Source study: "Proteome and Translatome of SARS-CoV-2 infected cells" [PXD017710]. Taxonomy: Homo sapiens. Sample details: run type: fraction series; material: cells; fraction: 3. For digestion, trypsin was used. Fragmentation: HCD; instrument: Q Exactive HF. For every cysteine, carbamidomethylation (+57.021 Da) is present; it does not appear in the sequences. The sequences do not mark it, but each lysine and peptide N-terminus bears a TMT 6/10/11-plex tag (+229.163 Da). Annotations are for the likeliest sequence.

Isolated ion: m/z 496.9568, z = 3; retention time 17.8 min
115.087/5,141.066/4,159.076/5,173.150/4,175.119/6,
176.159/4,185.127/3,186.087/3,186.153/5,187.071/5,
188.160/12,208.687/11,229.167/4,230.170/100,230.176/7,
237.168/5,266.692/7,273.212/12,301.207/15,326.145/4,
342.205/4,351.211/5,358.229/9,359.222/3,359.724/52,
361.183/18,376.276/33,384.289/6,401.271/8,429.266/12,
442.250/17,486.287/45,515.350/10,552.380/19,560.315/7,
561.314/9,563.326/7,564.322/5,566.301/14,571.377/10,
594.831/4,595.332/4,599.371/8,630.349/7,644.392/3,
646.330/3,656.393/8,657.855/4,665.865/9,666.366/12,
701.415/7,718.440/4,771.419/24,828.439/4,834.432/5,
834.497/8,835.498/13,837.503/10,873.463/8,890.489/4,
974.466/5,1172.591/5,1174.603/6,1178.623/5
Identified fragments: {"internal GE-28": 159.076, "internal GAG": 186.087, "internal GE": 187.071, "tag ion": 230.170, "y2^2": 266.692, "a1": 273.212, "b1": 301.207, "y4-17^2": 351.211, "b2": 358.229, "y4^2": 359.724, "y1": 376.276, "a3": 401.271, "b3": 429.266, "b4": 486.287, "y2-17": 515.350, "a5": 571.377, "y10^2": 594.831, "y10^2+i": 595.332, "b5": 599.371, "y3-17": 644.392, "b6": 656.393, "y4-17": 701.415, "y4": 718.440, "b7": 771.419, "b8": 828.439, "y6-17": 873.463, "y6": 890.489}
Top candidate: AGAGLGDGERK (99%)
Chemical formula: C57[13C]8H111N17[15N]2O20; Theoretical neutral mass: 1487.8462 Da; Cleavages seen: 10 of 10; Organism: Homo sapiens; Precursor neutral mass: 1487.849 Da; Residues the ladder does not order: none